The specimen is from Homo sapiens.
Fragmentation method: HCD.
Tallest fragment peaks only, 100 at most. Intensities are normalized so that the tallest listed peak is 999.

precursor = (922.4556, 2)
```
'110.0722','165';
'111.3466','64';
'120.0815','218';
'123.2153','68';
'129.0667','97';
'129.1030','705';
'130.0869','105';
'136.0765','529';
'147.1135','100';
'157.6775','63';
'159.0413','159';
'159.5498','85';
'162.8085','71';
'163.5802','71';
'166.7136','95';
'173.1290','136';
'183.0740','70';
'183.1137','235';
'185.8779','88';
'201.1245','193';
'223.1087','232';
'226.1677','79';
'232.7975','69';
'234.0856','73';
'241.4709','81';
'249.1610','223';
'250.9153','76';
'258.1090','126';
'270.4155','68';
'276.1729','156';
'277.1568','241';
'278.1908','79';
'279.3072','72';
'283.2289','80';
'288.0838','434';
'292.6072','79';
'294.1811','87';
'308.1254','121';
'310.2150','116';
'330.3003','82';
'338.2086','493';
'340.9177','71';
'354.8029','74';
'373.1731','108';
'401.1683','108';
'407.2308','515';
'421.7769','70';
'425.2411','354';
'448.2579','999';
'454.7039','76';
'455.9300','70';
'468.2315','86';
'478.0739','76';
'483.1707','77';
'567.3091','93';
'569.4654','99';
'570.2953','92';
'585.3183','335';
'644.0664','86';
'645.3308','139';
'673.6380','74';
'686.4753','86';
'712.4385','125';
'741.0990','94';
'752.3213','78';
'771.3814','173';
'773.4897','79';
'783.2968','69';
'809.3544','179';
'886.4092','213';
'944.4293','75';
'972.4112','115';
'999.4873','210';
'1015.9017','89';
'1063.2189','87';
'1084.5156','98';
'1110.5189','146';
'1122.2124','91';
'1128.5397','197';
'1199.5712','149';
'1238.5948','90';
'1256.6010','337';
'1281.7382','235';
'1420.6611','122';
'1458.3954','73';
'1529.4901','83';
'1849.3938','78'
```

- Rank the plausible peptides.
  (pyro)-QILSYGAELDADHPGFK [firm, 99%]

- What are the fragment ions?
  [(448.2579, "y4"), (129.1030, "y1-H2O"), (136.0765, "Imm-Y"), (407.2308, "b4-H2O"), (338.2086, "b3"), (425.2411, "b4"), (1256.6010, "y12"), (585.3183, "y5"), (277.1568, "y2-NH3"), (183.1137, "internal LS-H2O"), (120.0815, "Imm-F"), (886.4092, "y8"), (999.4873, "y9"), (1128.5397, "y10"), (201.1245, "internal LS"), (771.3814, "y7"), (110.0722, "Imm-H"), (276.1729, "y2-H2O"), (1199.5712, "y11"), (1110.5189, "y10-H2O"), (645.3308, "b6"), (173.1290, "internal LS-CO"), (258.1090, "internal GAE"), (308.1254, "internal SYG"), (310.2150, "a3"), (130.0869, "y1-NH3"), (147.1135, "y1"), (129.0667, "internal GA"), (570.2953, "b5-H2O"), (1238.5948, "y12-H2O"), (294.1811, "y2")]

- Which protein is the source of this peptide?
  Phenylalanine-4-hydroxylase (PAH, P00439), residues 134 to 150.

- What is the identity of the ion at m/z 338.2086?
  The ion b3 accounts for m/z 338.2086: the first 3 residues (QIL), charge 1+.

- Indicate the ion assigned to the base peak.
  The peak at m/z 448.2579 is assigned to y4, which represents the last 4 residues (PGFK), charge 1+.